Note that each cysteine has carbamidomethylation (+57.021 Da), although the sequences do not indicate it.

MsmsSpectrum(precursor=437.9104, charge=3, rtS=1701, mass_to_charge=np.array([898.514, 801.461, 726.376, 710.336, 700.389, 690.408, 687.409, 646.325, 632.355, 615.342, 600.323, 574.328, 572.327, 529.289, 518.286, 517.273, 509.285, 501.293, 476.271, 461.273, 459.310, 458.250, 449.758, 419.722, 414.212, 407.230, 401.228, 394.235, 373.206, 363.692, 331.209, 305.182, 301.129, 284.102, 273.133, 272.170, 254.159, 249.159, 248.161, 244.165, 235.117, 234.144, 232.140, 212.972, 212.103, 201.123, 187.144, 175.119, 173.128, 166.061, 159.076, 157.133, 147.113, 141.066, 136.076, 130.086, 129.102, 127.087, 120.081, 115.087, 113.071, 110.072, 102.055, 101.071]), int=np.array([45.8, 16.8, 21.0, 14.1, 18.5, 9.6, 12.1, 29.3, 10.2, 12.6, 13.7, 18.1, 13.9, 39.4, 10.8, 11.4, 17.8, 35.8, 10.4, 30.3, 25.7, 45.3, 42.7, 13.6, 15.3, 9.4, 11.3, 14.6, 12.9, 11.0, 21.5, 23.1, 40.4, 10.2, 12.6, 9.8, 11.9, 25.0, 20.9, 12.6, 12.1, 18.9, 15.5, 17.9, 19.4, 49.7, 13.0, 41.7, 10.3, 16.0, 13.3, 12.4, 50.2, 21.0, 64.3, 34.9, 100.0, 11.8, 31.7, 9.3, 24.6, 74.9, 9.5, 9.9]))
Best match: IYHPNIDKVGR [confident, 99%]
Mods: none
Precursor error: -0.1 ppm
Bonds covered: 9 of 10
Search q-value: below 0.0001
Observed mass: 1310.709 Da
Assignments:
ion	m/z
immonium H	110.072
immonium Y	136.076
y(1)	175.119
y(2)	232.140
a(2)	249.159
y(3)	331.209
y(7)++	401.228
b(3)	414.212
y(8)++	449.758
y(4)	459.310
y(9)-H2O++	509.285
y(9)++	518.286
y(5)	574.328
y(6)	687.409
y(7)	801.461
y(8)	898.514

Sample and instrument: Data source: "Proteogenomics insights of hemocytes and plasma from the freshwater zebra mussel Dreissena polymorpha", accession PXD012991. Biological source: Dreissena polymorpha. The digest was prepared with trypsin. These spectra were measured on Q Exactive.